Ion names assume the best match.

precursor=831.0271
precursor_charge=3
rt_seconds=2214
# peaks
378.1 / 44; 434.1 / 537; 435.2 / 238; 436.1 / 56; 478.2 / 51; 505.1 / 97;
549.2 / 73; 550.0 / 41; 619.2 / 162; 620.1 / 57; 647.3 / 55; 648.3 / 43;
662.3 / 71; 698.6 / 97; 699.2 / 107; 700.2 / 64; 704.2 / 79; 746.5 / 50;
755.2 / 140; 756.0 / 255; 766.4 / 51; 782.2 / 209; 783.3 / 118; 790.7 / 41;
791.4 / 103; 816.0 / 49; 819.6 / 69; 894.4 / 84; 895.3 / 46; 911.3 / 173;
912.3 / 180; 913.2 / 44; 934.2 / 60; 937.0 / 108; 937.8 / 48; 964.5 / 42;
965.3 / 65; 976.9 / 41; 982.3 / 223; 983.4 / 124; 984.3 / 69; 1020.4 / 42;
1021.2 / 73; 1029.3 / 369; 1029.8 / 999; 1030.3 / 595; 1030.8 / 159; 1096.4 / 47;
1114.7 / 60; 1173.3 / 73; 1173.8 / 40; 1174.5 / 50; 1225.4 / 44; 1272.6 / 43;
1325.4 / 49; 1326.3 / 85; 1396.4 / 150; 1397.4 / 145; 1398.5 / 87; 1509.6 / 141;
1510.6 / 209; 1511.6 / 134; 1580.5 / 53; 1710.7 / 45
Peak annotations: y4 at 434.1 | y5 at 505.1 | y6 at 619.2 | y7 at 782.2 | y8 at 911.3 | y9 at 982.3 | y16(2+) at 894.4 | b3 at 378.1 | b5 at 704.2 | b7 at 934.2 | b10 at 1325.4 | b11 at 1396.4 | b11(2+) at 699.2 | b12 at 1509.6 | b12(2+) at 755.2 | b13 at 1580.5 | b13(2+) at 790.7 | b15(2+) at 937.0 | b17(2+) at 1029.8 | y9-17 at 965.3 | b17-18(2+) at 1020.4 | y6 M+1 at 620.1 | y7 M+1 at 783.3 | y9 M+1 at 983.4 | b11 M+1 at 1397.4
Best hit: VYDYYETDEFAIAEYNAPCSK [99%]
Mods: none | Chemical formula: C113H155N23O39S | Theoretical neutral mass: 2490.0573 Da | Mass error: +0.9 ppm | Bond coverage: 11 of 20 | Taxon: Homo sapiens | Observed mass: 2490.059 Da | Residues whose order the peaks leave open: V1-D3, E6-T7, D8-F10, P18-K21

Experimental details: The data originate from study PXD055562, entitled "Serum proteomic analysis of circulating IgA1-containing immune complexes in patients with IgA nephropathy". Origin (species): Homo sapiens. Conditions of this sample: material: blood serum; extract: polymeric IgA1 fraction. enzyme=trypsin. Which instrument? LTQ Orbitrap Velos. Expect fragment mass errors of up to 0.5 m/z.